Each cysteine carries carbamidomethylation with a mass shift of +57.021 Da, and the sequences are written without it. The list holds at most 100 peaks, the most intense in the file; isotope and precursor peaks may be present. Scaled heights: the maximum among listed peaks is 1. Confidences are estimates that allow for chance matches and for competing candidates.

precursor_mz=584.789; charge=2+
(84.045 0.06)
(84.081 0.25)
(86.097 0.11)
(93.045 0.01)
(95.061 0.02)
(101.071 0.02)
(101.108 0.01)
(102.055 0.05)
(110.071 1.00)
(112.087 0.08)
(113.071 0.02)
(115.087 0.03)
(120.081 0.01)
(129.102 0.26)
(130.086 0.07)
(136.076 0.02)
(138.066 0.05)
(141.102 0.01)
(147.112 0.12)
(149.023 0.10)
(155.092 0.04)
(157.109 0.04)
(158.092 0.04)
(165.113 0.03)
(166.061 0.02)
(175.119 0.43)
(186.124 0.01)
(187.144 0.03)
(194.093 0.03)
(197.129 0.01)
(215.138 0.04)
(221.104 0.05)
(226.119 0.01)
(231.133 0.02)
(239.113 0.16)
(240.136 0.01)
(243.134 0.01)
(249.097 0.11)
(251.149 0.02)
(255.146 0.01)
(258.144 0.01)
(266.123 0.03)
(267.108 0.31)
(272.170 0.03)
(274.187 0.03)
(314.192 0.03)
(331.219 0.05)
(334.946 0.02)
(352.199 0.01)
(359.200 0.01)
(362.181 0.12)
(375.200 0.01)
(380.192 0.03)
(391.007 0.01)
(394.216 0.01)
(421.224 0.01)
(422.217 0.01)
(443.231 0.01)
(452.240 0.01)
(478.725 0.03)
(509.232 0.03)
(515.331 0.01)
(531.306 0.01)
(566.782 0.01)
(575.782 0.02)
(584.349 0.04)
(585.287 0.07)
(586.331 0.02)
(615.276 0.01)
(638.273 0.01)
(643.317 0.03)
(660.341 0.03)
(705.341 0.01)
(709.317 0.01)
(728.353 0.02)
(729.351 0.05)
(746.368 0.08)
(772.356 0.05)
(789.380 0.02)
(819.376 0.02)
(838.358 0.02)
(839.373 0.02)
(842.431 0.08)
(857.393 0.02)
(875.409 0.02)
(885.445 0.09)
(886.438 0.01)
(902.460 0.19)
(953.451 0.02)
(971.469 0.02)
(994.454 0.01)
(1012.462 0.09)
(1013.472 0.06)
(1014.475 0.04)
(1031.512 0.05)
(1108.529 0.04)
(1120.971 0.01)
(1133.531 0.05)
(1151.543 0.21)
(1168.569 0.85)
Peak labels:
m/z 110.071: immonium H
m/z 1168.569: p
m/z 175.119: y1
m/z 267.108: b2
m/z 902.460: y7
m/z 239.113: a2
m/z 362.181: b3-H2O
m/z 86.097: immonium L/I
m/z 249.097: b2-H2O
m/z 885.445: y7-NH3
m/z 112.087: immonium R-NH3
m/z 84.045: immonium E-H2O
m/z 772.356: y6-NH3
m/z 1031.512: y8
m/z 102.055: immonium E
m/z 331.219: y2
m/z 158.092: y1-NH3
m/z 215.138: internal EL-CO
m/z 157.109: y1-H2O
m/z 660.341: y5
m/z 380.192: b3
m/z 509.232: b4
m/z 314.192: y2-NH3
m/z 643.317: y5-NH3
m/z 789.380: y6
m/z 575.782: p-H2O(2+)
m/z 838.358: b7
m/z 638.273: b5
m/z 994.454: b8
m/z 243.134: internal EL
m/z 531.306: y4
m/z 709.317: b6
m/z 352.199: a3
m/z 443.231: y3-NH3
Putative peptide: HELEEAERR (confidence 99%)
PTMs: none | Formula: C47H77N17O18 | Matched intensity: 61% | Backbone bonds with an ion: 8 of 8 | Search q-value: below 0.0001 | Order not fixed by the main ion series: none

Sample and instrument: Sample source (organism): Schistosoma mansoni. Experimental condition: material: male head; time: adult, 45 days after mouse infection; sex: male. Proteolytic enzyme: trypsin.